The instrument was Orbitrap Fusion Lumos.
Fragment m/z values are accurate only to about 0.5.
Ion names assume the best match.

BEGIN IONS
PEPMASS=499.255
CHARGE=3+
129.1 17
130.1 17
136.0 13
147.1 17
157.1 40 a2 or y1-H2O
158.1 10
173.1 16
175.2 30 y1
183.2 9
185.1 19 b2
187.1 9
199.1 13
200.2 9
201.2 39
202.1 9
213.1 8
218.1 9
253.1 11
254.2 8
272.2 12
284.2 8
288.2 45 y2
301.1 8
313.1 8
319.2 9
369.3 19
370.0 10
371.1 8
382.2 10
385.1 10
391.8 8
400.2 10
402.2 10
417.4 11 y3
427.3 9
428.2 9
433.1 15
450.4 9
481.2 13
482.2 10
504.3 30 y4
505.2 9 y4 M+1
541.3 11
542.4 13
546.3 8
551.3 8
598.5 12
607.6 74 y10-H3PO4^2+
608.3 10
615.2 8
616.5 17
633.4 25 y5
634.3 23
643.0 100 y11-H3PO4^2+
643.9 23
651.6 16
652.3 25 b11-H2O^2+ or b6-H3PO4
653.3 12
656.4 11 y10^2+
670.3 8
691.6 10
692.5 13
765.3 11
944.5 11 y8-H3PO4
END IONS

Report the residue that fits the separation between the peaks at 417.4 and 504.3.
Difference 86.9, in line with serine (S) (residue mass 87.0).

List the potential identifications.
LAIRES(+79.97)IESEIR
Estimated confidence: high, 98%

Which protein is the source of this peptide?
Transitional endoplasmic reticulum ATPase (Vcp, Q01853), residues 697 to 708.

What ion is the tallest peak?
The annotation at m/z 643.0 is y11-H3PO4^2+, which stands for the last 11 residues (AIRESIESEIR), charge 2+ after loss of phosphoric acid.

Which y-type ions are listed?
y1, y2, y3, y4, y5 and y10.